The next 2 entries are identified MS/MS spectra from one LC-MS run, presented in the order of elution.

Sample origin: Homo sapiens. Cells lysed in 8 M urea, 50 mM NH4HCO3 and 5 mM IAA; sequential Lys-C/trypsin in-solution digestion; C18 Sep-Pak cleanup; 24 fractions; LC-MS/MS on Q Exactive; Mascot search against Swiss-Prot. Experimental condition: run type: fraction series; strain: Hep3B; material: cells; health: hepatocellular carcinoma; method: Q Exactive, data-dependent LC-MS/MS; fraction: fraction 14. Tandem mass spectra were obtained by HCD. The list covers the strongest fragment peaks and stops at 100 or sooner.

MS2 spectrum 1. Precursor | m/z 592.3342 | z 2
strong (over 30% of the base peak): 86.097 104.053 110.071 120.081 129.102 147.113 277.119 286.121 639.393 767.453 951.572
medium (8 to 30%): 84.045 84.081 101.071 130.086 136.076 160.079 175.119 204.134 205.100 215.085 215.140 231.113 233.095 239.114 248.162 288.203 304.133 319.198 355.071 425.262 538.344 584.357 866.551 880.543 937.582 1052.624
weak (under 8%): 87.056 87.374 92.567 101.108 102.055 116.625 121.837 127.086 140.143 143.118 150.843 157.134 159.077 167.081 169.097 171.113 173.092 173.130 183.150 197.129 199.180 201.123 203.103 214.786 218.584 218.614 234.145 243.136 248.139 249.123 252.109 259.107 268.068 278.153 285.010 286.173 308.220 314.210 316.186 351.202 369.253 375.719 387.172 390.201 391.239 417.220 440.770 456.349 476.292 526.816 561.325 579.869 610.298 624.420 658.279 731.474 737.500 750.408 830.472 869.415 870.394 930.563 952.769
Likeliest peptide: MTALQTLHLR, probability 0.99
Bonds covered: 9 of 9; Protein match: Protein flightless-1 homolog (FLII, Q13045); Location: 197-206; Organism: Homo sapiens; Stretches of unproven order: none
Peaks accounted for:
175.119 → y1
288.203 → y2
425.262 → y3
538.344 → y4
639.393 → y5
767.453 → y6
880.543 → y7
440.770 → y7^2
951.572 → y8
476.292 → y8^2
1052.624 → y9
526.816 → y9^2
233.095 → b2
304.133 → b3
417.220 → b4
375.719 → y6-NH3^2
215.085 → b2-H2O
286.121 → b3-H2O
205.100 → a2
173.092 → internal TA
197.129 → internal TL-H2O
215.140 → internal TL
84.045 → imm. Q-NH3
86.097 → imm. L/I
101.071 → imm. Q
104.053 → imm. M
110.071 → imm. H

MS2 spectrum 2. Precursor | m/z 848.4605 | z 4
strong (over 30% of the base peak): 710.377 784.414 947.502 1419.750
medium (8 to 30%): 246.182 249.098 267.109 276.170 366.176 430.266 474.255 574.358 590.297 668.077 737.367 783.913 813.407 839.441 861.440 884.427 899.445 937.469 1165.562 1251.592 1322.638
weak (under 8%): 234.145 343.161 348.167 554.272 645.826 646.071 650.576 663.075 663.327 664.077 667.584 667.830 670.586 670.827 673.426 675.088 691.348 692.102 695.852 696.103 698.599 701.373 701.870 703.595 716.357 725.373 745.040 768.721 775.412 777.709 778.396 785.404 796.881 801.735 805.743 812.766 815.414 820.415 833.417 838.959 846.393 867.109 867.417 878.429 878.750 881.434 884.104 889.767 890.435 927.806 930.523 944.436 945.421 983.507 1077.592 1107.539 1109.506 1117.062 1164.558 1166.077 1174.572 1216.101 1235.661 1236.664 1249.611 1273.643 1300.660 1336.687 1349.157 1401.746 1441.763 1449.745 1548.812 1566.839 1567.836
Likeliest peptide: GKEDFTSLSLVLYSRKFPSGTFEQVSQLVK, probability 0.90
Bonds covered: 9 of 29; Protein match: Vitamin D-binding protein (GC, P02774); Location: 36-65; Organism: Homo sapiens; Stretches of unproven order: G1-L8, S9-K16, P18-S19, G20-T21, E23-Q24, S26-L28, V29-K30
Peaks accounted for:
246.182 → y2
574.358 → y5
673.426 → y6
930.523 → y8
1077.592 → y9
1235.661 → y11
1419.750 → y13
710.377 → y13^2
1566.839 → y14
783.913 → y14^2
878.429 → b8
1401.746 → y13-H2O
701.373 → y13-H2O^2
701.870 → y13-NH3^2
1548.812 → y14-H2O
838.959 → y15-H2O^2
839.441 → y15-NH3^2
343.161 → internal PSGT
784.414 → y14^2 iso1
1236.664 → y11 iso1
1567.836 → y14 iso1